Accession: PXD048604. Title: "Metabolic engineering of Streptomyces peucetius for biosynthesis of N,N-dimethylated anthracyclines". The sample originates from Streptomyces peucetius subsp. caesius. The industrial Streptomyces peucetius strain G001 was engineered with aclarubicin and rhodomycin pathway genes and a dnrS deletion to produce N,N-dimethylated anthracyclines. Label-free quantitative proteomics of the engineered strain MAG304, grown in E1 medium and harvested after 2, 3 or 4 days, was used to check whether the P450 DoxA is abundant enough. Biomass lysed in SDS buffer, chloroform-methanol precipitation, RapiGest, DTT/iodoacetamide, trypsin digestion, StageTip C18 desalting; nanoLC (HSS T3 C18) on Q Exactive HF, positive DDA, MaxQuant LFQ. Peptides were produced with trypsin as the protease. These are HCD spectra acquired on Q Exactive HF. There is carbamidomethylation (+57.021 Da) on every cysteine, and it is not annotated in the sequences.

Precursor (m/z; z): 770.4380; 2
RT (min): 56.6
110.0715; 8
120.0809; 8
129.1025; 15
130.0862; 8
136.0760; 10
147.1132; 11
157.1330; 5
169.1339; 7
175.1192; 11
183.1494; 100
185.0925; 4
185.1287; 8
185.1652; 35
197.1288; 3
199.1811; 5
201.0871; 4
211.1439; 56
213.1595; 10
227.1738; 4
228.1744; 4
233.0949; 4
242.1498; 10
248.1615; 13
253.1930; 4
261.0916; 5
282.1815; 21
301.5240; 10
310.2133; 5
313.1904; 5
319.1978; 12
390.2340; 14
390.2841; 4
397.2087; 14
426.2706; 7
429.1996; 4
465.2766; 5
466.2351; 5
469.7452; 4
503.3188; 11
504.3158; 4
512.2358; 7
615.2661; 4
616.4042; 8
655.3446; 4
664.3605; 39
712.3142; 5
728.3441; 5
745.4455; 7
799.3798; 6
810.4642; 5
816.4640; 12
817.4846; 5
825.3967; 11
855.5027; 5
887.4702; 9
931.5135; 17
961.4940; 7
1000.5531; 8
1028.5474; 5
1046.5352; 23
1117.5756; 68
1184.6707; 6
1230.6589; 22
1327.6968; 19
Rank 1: IVPLADDAELLAATK
Confidence in the match: confident, 99%
Mods: none; Elemental formula: C69H118N16O23; Precursor mass error: +3.8 ppm; Intensity explained: 71%; Backbone bonds with an ion: 12 of 14; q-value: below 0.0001; Taxon: Streptomyces peucetius
Fragment assignments:
129.1025 y1-H2O
130.0862 y1-NH3
147.1132 y1
157.1330 int. LA-CO
169.1339 int. VP-CO
183.1494 int. PL-CO
185.1287 int. LA
185.1652 a2
197.1288 int. VP
199.1811 int. LL-CO
201.0871 int. AE
211.1439 int. PL
213.1595 b2
227.1738 int. LL
248.1615 y2
282.1815 int. PLA
310.2133 b3
319.1978 y3
390.2340 y4
397.2087 int. PLAD
429.1996 int. DAEL
503.3188 y5
512.2358 int. PLADD
616.4042 y6
664.3605 y13^2
745.4455 y7
931.5135 y9
1046.5352 y10
1117.5756 y11
1230.6589 y12